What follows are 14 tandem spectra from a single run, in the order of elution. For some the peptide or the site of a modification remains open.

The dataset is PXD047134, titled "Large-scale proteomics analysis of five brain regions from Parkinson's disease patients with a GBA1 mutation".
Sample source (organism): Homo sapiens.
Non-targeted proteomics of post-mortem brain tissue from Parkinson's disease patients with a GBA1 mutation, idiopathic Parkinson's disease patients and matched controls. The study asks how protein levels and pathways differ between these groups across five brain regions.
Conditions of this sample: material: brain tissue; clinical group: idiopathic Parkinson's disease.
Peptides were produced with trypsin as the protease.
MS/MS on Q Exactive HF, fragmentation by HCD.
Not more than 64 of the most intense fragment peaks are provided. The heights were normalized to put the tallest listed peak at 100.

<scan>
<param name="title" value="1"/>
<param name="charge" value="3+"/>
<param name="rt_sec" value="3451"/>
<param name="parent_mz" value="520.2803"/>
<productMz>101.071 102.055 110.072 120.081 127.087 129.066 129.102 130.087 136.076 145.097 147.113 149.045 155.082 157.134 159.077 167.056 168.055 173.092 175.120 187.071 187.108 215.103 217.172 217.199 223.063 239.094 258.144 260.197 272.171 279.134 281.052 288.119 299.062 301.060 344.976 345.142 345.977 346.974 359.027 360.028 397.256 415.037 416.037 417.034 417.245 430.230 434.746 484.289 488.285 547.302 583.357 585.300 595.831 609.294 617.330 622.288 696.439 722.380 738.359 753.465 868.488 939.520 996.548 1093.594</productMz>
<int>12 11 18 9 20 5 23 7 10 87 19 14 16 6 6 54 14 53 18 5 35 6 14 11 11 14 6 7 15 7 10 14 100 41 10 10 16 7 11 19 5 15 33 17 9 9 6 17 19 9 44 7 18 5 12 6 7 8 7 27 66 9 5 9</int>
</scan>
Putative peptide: DVGPPPPVSKPSEPR
Chance of being right: 0.85
Mods: none
Formula: C69H111N19O22
Explained intensity: 12%
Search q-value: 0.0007
Source protein: Pyruvate dehydrogenase protein X component, mitochondrial (PDHX, O00330)
Fragment ions:
* 187.108 = a2
* 175.120 = y1
* 595.831 = y11++
* 272.171 = y2
* 102.055 = immonium E
* 547.302 = y10++
* 1093.594 = y10
* 585.300 = y5
* 215.103 = b2
* 996.548 = y9

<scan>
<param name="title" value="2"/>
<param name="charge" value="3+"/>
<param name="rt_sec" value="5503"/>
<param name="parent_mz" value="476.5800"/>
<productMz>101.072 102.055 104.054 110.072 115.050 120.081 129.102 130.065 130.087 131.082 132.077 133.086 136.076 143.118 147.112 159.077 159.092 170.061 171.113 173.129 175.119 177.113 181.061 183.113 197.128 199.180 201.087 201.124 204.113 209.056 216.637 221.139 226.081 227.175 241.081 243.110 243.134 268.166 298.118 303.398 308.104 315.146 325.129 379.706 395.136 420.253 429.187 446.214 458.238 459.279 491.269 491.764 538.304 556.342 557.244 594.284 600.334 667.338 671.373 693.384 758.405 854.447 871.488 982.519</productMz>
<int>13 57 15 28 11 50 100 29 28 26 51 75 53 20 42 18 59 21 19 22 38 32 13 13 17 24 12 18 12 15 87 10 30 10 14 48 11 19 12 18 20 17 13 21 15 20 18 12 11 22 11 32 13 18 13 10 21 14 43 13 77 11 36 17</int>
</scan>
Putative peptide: NQWQLSAD[Dehydrated]DLKK
Chance of being right: 0.45
Close rivals: NQWQLSADD[Dehydrated]LKK - 0.45
The fragments leave the site open.
Source protein: 2',3'-cyclic-nucleotide 3'-phosphodiesterase (CNP, P09543)
Fragment ions (top candidate):
* 129.102 = y1-H2O
* 758.405 = y7
* 159.092 = immonium W
* 243.110 = b2
* 671.373 = y6
* 147.112 = y1
* 871.488 = y8
* 491.764 = y9-NH3++
* 226.081 = b2-NH3
* 130.087 = y1-NH3
* 600.334 = y5
* 379.706 = y7++
* 429.187 = b3
* 982.519 = y9-NH3
* 101.072 = immonium Q
* 557.244 = b4
* 491.269 = y9-H2O++

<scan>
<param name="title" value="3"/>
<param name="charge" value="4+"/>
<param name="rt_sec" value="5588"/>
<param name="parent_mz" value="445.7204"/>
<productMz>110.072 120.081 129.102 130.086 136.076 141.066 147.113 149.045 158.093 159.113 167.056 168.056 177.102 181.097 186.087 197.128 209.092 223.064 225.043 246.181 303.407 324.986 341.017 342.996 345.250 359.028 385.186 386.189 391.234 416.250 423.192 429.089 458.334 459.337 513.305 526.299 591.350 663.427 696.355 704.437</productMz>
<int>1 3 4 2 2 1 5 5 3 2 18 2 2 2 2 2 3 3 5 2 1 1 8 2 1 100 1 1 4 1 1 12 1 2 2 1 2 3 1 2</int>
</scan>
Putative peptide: SVHSLISDFKDPPTAK, carrying a calcium ion in place of two protons (+37.947 Da) at an undetermined site
Chance of being right: 0.40
Fragment ions:
* 147.113 = y1
* 129.102 = y1-H2O
* 120.081 = immonium F
* 130.086 = y1-NH3
* 159.113 = a2
* 513.305 = y5
* 110.072 = immonium H
* 416.250 = y4
* 423.192 = b11+++

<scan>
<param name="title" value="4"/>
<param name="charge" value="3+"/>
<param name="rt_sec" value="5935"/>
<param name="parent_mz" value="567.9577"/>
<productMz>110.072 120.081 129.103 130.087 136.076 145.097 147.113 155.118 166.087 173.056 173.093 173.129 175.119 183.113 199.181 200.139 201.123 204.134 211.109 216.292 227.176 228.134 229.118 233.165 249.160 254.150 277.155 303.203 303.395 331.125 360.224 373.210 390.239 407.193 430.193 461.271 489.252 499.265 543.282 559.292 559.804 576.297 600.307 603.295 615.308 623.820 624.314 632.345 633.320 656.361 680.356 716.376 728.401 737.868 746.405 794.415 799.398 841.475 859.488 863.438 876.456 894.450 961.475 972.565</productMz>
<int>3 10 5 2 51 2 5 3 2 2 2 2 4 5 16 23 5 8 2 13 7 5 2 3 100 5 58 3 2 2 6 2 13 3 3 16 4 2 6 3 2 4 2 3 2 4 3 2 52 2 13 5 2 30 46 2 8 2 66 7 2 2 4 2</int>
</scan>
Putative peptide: NLDIERPTYTN[Ammonia-loss]LNR
Chance of being right: 0.35
Close rivals: NLDIERPTYTNLN[Ammonia-loss]R - 0.35
The fragments leave the site open.
Fragment ions (top candidate):
* 136.076 = immonium Y
* 737.868 = y12++
* 200.139 = a2
* 680.356 = y11++
* 228.134 = b2
* 961.475 = y8
* 175.119 = y1
* 559.292 = y9++
* 499.265 = y4
* 600.307 = y5
* 794.415 = y13++
* 211.109 = b2-NH3

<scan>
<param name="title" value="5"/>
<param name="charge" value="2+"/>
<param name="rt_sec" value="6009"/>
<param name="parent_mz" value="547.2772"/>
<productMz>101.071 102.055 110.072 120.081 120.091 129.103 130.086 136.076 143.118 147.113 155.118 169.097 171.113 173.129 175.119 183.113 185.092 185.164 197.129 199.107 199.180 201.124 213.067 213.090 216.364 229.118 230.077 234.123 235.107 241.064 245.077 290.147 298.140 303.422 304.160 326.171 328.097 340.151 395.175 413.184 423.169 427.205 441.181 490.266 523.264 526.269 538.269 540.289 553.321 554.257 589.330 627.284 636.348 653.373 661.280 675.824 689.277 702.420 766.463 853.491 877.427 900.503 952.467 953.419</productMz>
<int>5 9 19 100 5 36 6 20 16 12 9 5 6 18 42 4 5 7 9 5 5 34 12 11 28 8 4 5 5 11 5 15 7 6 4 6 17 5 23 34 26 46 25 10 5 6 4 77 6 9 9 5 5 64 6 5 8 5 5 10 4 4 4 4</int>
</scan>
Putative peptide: C[Pyro-carbamidomethyl]PSIILHDR
Chance of being right: 0.75
Fragment ions:
* 540.289 = y4
* 653.373 = y5
* 427.205 = y3
* 175.119 = y1
* 413.184 = a4
* 201.124 = internal-SI
* 423.169 = b4-H2O
* 441.181 = b4
* 110.072 = immonium H
* 173.129 = internal-SI-CO
* 328.097 = b3
* 290.147 = y2
* 213.067 = a2
* 241.064 = b2
* 853.491 = y7
* 523.264 = y4-NH3
* 636.348 = y5-NH3
* 185.092 = internal-PS
* 766.463 = y6
* 183.113 = internal-SI-H2O
* 538.269 = prec-H2O++

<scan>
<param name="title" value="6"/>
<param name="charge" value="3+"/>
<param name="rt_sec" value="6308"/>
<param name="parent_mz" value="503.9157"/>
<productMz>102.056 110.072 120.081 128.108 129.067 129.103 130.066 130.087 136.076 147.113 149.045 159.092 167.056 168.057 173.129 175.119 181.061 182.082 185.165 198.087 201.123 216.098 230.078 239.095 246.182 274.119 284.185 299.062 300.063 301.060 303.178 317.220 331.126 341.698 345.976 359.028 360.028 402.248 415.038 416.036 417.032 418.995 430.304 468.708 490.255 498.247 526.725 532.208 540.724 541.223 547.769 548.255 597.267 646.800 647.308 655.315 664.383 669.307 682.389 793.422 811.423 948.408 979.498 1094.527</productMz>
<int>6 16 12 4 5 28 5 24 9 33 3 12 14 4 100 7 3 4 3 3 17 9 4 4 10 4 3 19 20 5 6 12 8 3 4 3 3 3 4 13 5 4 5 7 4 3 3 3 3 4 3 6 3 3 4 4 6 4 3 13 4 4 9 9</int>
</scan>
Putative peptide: SLTNDWE[Dehydrated]DHLAVK
Chance of being right: 0.70
Close rivals: SLTNDWED[Dehydrated]HLAVK - 0.15
The fragments leave the site open.
Fragment ions (top candidate):
* 173.129 = a2
* 147.113 = y1
* 129.103 = y1-H2O
* 130.087 = y1-NH3
* 201.123 = b2
* 110.072 = immonium H
* 793.422 = y7
* 159.092 = immonium W
* 317.220 = y3
* 246.182 = y2
* 1094.527 = y9
* 979.498 = y8
* 216.098 = internal-TN
* 331.126 = internal-TND
* 664.383 = y6-H2O
* 430.304 = y4
* 647.308 = y11-NH3++ iso1
* 541.223 = b9++ iso1
* 655.315 = y11++
* 490.255 = y8++
* 230.078 = internal-ND
* 540.724 = b9++
* 682.389 = y6
* 646.800 = y11-NH3++
* 547.769 = y9++
* 597.267 = b10++
* 198.087 = internal-TN-H2O
* 284.185 = y5++
* 532.208 = b9-NH3++
* 341.698 = y6++
* 498.247 = prec-NH3+++

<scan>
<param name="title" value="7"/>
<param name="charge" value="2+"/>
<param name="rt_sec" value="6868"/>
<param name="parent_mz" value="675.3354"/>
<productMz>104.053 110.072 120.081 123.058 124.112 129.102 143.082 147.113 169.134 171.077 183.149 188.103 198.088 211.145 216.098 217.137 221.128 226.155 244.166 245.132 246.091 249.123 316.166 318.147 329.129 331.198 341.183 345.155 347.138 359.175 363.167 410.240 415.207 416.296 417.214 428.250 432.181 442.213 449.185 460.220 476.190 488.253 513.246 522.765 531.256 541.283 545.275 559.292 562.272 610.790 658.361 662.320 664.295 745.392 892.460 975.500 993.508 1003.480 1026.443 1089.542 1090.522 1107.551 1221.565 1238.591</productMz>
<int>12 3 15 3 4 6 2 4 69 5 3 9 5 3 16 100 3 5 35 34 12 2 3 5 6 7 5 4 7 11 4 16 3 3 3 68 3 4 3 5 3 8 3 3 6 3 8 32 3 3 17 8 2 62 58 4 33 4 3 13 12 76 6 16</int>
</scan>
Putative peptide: not identified

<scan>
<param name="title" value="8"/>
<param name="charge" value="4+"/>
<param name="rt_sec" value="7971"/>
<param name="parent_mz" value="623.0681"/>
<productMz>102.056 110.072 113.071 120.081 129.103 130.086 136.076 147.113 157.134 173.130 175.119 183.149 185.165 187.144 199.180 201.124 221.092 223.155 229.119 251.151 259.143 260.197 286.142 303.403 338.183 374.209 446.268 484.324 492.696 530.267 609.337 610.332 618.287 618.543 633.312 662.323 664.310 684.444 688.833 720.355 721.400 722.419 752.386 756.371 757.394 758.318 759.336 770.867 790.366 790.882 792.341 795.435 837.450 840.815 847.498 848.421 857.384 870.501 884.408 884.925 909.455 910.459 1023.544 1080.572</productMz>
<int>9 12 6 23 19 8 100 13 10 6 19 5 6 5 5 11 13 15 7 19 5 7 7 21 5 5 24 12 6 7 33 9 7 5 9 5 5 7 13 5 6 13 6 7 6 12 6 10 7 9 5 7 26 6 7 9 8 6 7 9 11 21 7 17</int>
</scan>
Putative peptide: HISPSAKPFENGQ[Ammonia-loss]YLDIYGITR
Chance of being right: 0.20
Close rivals: HISPSAKPFEN[Ammonia-loss]GQYLDIYGITR - 0.20
The fragments leave the site open.
Fragment ions (top candidate):
* 136.076 = immonium Y
* 609.337 = y5
* 837.450 = y7
* 446.268 = y4
* 120.081 = immonium F
* 175.119 = y1
* 251.151 = b2
* 223.155 = a2
* 221.092 = internal-YG
* 722.419 = y6
* 688.833 = b13++
* 110.072 = immonium H
* 201.124 = internal-IS
* 633.312 = b12++
* 884.925 = y15++
* 102.056 = immonium E
* 229.119 = internal-LD
* 884.408 = b16++
* 721.400 = b7
* 173.130 = internal-IS-CO
* 338.183 = b3
* 259.143 = y2-NH3

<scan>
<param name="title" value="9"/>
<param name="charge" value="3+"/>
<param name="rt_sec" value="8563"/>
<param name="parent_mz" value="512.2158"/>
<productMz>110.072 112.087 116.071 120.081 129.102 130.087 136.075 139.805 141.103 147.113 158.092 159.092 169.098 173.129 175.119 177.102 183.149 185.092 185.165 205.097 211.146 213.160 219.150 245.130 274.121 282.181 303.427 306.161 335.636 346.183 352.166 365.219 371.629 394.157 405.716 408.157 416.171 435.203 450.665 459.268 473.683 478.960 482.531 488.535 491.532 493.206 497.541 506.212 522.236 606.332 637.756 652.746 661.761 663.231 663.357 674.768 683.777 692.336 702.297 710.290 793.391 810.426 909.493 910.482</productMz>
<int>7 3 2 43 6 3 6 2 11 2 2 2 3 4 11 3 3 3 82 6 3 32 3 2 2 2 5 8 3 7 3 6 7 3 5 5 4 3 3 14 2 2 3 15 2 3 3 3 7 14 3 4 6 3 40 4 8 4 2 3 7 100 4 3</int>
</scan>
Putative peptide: APSWFDTGLSEMR + a calcium ion in place of two protons (+37.947 Da) (site open)
Chance of being right: 0.75
Fragment ions:
* 120.081 = immonium F
* 488.535 = y12+++
* 141.103 = a2
* 175.119 = y1
* 306.161 = y2
* 683.777 = y11++
* 522.236 = y4
* 793.391 = y7
* 692.336 = y6
* 674.768 = y11-H2O++
* 169.098 = b2
* 506.212 = prec-H2O+++
* 435.203 = y3
* 112.087 = immonium R-NH3
* 158.092 = y1-NH3
* 159.092 = immonium W
* 473.683 = y8++

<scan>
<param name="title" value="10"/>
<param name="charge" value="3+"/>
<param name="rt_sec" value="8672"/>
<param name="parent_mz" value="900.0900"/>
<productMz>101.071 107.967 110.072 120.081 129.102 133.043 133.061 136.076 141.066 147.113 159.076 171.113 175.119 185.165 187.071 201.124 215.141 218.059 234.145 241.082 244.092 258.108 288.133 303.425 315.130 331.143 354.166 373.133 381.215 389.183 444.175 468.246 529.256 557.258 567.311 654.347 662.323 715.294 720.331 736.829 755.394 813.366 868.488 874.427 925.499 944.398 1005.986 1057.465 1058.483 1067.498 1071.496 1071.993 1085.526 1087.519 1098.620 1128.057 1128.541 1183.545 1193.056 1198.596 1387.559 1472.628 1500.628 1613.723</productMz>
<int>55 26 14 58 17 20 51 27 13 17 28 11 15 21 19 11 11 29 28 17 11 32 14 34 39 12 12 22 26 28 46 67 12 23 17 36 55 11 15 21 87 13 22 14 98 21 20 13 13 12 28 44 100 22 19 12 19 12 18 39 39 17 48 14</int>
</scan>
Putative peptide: ADQELMTYSHD[Dehydrated]NIIC[Carbamidomethyl]GITSVSFSK
Chance of being right: 0.50
Close rivals: ADQELMT[Dehydrated]YSHDNIIC[Carbamidomethyl]GITSVSFSK - 0.25; ADQELMTYS[Dehydrated]HDNIIC[Carbamidomethyl]GITSVSFSK - 0.15
The fragments leave the site open.
Source protein: Guanine nucleotide-binding protein G(I)/G(S)/G(T) subunit beta-1 (GNB1, P62873)
Fragment ions (top candidate):
* 1085.526 = y10
* 925.499 = y9
* 755.394 = y7
* 468.246 = y4
* 120.081 = immonium F
* 101.071 = immonium Q
* 1500.628 = b13
* 444.175 = b4
* 1071.993 = y19++ iso1
* 1198.596 = y11
* 1387.559 = b12
* 315.130 = b3
* 654.347 = y6
* 258.108 = internal-QE
* 218.059 = internal-C[Carbamidomethyl]G
* 234.145 = y2
* 1071.496 = y19++
* 159.076 = a2
* 136.076 = immonium Y
* 381.215 = y3
* 557.258 = b5
* 868.488 = y8
* 373.133 = internal-DQE
* 1005.986 = y18++
* 133.043 = immonium C(cam)
* 187.071 = b2
* 129.102 = y1-H2O
* 147.113 = y1
* 567.311 = y5
* 1613.723 = b14
* 110.072 = immonium H
* 1057.465 = b19-H2O++
* 1128.057 = y20++
* 1183.545 = y21-H2O++
* 331.143 = internal-IC[Carbamidomethyl]G
* 244.092 = internal-DQ
* 171.113 = internal-GI
* 215.141 = internal-IT

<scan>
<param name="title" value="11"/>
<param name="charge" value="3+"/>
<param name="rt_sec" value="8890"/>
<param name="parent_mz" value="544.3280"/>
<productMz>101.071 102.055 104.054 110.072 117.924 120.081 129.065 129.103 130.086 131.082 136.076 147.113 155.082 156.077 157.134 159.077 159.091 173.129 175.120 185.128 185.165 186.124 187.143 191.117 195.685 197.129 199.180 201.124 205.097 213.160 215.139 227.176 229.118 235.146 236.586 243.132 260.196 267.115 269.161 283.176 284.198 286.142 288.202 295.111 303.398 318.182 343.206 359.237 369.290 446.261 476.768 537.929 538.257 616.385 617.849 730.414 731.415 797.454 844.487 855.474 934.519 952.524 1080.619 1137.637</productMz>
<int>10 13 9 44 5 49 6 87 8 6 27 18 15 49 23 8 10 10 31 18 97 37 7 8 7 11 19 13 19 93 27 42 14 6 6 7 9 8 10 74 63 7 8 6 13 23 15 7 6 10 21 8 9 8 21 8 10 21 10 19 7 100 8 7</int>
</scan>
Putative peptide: VLALPGKPPFLTQLH
Chance of being right: 0.99
Mods: none
Formula: C79H127N19O18
Explained intensity: 59%
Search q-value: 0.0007
Source protein: Protein kinase C beta type (PRKCB, P05771)
Specificity: one end was not made by the enzyme
Fragment ions:
* 952.524 = y8
* 185.165 = a2
* 213.160 = b2
* 283.176 = internal-PGK
* 284.198 = b3
* 156.077 = y1
* 120.081 = immonium F
* 110.072 = immonium H
* 186.124 = internal-GK
* 215.139 = internal-LT
* 157.134 = internal-LA-CO
* 476.768 = y8++
* 617.849 = y11++
* 855.474 = y7
* 185.128 = internal-LA
* 155.082 = internal-PG
* 197.129 = internal-LT-H2O
* 101.071 = immonium Q
* 269.161 = y2
* 1080.619 = y9
* 187.143 = internal-LT-CO
* 934.519 = y8-H2O
* 1137.637 = y10

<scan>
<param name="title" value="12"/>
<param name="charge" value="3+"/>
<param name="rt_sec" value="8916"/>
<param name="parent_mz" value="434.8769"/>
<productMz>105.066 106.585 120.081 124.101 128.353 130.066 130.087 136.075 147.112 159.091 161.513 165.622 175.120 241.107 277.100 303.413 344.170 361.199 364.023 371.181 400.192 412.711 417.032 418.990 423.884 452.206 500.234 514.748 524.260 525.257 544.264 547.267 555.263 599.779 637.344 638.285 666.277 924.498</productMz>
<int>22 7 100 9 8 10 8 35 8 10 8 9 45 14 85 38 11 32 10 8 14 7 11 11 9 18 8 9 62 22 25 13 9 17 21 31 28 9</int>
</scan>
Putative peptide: SQAIDLLYWR with a calcium ion in place of two protons (+37.947 Da) (unlocalised)
Chance of being right: 0.90
Source protein: Isoform RTN1-C of Reticulon-1 (RTN1, Q16799-3)
Fragment ions:
* 524.260 = y3
* 175.120 = y1
* 136.075 = immonium Y
* 361.199 = y2
* 638.285 = a6
* 666.277 = b6
* 544.264 = y8++
* 637.344 = y4
* 452.206 = y6++
* 599.779 = y9-NH3++
* 344.170 = y2-NH3
* 159.091 = immonium W
* 500.234 = y7-NH3++

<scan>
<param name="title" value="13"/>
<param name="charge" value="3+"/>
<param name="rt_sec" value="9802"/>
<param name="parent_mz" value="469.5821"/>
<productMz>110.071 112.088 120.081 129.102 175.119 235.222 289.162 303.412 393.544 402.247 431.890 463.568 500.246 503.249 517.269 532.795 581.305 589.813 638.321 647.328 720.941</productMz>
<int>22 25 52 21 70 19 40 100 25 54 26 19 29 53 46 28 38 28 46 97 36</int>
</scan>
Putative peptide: LDNLVAILDINR + a calcium ion in place of two protons (+37.947 Da) (site open)
Chance of being right: 0.85
Source protein: Transketolase (TKT, P29401)
Fragment ions:
* 647.328 = y11++
* 175.119 = y1
* 402.247 = y3
* 638.321 = y11-H2O++
* 289.162 = y2
* 581.305 = y10-NH3++
* 532.795 = y9++
* 589.813 = y10++
* 431.890 = y11+++
* 393.544 = y10+++
* 112.088 = immonium R-NH3

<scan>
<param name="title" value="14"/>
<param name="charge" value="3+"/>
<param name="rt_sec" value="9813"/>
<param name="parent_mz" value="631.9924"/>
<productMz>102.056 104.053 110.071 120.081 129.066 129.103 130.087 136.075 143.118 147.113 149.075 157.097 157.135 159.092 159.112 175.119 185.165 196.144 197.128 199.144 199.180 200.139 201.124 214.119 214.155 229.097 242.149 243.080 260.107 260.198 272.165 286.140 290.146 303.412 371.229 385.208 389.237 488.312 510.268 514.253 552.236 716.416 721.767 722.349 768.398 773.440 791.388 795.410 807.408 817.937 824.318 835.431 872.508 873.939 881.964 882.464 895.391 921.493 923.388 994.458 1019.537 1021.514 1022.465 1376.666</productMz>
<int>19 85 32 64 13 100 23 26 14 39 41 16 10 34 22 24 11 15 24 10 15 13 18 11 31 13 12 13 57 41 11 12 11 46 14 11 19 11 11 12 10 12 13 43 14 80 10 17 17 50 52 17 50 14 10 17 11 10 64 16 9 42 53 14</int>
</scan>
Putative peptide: MQVNAEEVVVGDLVEIK and a sodium ion in place of a proton (+21.982 Da), position not fixed by the fragments
Chance of being right: 0.90
Source protein: Sodium/potassium-transporting ATPase subunit alpha-3 (ATP1A3, P13637)
Fragment ions:
* 129.103 = y1-H2O
* 104.053 = immonium M
* 773.440 = y7
* 923.388 = b8
* 260.107 = b2
* 1022.465 = b9
* 824.318 = b7
* 817.937 = y15++
* 872.508 = y8
* 260.198 = y2
* 147.113 = y1
* 130.087 = y1-NH3
* 102.056 = immonium E
* 389.237 = y3
* 882.464 = y16++ iso1
* 157.097 = internal-VG
* 994.458 = a9
* 768.398 = y14++
* 371.229 = y3-H2O
* 243.080 = b2-NH3
* 716.416 = y6
* 286.140 = internal-GDL
* 895.391 = a8
* 488.312 = y4
* 214.119 = internal-VN
* 385.208 = internal-VGDL
* 199.144 = internal-VV
* 881.964 = y16++